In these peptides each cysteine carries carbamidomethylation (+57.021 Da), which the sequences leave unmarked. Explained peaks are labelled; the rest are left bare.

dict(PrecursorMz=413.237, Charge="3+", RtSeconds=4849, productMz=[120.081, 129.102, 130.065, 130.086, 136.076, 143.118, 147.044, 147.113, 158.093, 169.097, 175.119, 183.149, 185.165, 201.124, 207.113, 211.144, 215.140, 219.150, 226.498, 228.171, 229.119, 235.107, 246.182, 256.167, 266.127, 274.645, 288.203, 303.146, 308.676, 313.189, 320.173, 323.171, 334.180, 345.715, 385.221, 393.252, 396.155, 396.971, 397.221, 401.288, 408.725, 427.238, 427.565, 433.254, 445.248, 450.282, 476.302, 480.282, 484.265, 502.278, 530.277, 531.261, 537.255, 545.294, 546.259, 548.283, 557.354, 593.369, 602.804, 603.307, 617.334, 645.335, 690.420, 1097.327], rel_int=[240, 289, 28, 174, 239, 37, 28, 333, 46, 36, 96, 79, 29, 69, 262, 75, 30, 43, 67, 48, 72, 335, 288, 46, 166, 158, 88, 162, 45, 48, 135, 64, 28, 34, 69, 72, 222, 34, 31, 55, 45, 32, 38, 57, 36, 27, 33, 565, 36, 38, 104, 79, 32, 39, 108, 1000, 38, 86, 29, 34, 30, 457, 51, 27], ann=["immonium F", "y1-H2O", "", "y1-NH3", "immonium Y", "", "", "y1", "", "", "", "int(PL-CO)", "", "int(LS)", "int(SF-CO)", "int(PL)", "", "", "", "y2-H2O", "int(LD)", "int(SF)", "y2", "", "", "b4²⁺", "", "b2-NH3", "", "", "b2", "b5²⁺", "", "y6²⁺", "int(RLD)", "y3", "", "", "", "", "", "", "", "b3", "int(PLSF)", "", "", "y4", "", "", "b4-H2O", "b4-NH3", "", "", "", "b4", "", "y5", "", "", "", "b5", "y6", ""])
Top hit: YRLDPLSFVK (prob. 99%)
Theoretical neutral mass: 1236.6867 Da
Share of listed intensity explained: 76%
Backbone bonds with an ion: 8 of 9
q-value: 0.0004
Precursor neutral mass: 1236.689 Da
Stretches of unproven order: Y1-R2

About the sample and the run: Origin (species): Sporothrix sp. Digestion enzyme: trypsin. Instrument: Orbitrap Exploris 480, HCD.